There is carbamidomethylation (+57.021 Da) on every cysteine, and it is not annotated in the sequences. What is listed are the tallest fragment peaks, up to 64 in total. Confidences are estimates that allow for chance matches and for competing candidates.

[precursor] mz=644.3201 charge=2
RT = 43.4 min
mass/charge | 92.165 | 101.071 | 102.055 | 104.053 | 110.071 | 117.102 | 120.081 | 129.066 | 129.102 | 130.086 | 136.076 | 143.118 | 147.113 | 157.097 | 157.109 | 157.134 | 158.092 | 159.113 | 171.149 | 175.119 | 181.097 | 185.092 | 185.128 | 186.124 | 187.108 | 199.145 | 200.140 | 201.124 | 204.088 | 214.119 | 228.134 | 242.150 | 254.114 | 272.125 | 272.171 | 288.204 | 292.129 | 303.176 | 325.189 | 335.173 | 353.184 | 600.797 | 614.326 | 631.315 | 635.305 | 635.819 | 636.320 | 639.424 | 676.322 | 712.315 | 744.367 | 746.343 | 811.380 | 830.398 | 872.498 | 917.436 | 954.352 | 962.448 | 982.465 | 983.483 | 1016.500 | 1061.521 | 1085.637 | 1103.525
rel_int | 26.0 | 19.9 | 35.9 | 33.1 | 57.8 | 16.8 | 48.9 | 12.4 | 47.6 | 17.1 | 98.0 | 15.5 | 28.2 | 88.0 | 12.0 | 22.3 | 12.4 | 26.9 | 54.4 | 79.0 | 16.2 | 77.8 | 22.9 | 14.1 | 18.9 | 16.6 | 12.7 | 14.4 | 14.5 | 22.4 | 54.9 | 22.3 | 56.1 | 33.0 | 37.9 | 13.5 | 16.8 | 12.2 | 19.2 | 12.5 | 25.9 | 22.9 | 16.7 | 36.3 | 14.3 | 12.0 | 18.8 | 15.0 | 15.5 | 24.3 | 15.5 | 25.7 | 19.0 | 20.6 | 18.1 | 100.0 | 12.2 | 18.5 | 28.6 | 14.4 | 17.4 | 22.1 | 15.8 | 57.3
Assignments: 175.119 = y1+ +R; 288.204 = y2+ +I; 614.326 = y4+ +YY; 830.398 = y6+ +SE; 917.436 = y7+ +S; 1016.500 = y8+ +V; 1103.525 = y9+ +S; 600.797 = y10++ +P; 185.092 = b2+ +SP; 272.125 = b3+ +S; 157.109 = y1-H2O+; 158.092 = y1-NH3+; 254.114 = b3-H2O+; 353.184 = b4-H2O+; 157.097 = a2+; 635.305 = p-H2O++; 102.055 = Imm-E; 136.076 = Imm-Y
Call: SPSVSSEYYIR - 99%
Mods: none; Formula: C57H86N14O20; Monoisotopic mass: 1286.6143 Da; Error: +8.8 ppm; Matched intensity: 42%; Bond coverage: 8 of 10; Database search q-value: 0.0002; Protein: Serine/threonine-protein kinase LMTK3 (Lmtk3, Q5XJV6); Precursor neutral mass: 1286.626 Da; Stretches of unproven order: S6-E7

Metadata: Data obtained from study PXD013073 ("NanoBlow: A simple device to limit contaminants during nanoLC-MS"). The sample derives from Mus musculus. Sample details: material: brain tryptic digest; dose: 100 ng peptide injected. The enzyme used for digestion was trypsin. Mass spectrometer: Q Exactive. Fragmentation method: HCD.